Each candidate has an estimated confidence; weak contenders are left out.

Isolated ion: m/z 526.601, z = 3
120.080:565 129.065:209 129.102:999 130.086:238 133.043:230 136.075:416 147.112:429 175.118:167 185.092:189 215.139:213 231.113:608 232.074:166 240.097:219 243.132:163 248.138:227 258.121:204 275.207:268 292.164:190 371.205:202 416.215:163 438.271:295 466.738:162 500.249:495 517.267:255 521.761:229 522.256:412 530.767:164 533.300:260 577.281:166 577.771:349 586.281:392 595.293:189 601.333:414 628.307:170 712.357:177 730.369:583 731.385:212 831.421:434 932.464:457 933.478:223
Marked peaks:
147.112 → y1
275.207 → y2
438.271 → y3
601.333 → y4
730.369 → y5
831.421 → y6
416.215 → y6^2
932.464 → y7
466.738 → y7^2
530.767 → y8^2
595.293 → y9^2
129.102 → y1-H2O
130.086 → y1-NH3
712.357 → y5-H2O
521.761 → y8-H2O^2
522.256 → y8-NH3^2
586.281 → y9-H2O^2
258.121 → b2-H2O
371.205 → b3-H2O
500.249 → b4-H2O
628.307 → b5-H2O
248.138 → a2
215.139 → IE-CO internal
243.132 → IE internal
292.164 → YK internal
120.080 → imm(F)
136.075 → imm(Y)
Matches:
* QFIEQTTEYYKK (high, 99%)
Modified residues: none | Elemental formula: C73H108N16O23 | Calculated monoisotopic mass: 1576.7773 Da | Bond coverage: 9 of 11 | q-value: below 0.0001 | Protein match: Cullin-5 (cul-5, Q23639) | Residues: 190-201 | Measured neutral mass: 1576.781 Da

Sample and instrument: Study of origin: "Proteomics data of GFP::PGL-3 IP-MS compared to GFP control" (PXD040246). Sample: Caenorhabditis elegans. Conditions of this sample: material: embryos; treatment: heat stress (26 °C); extract: GFP-Trap immunoprecipitation. For digestion, trypsin was used. Recorded with HCD fragmentation (instrument: Orbitrap Exploris 480).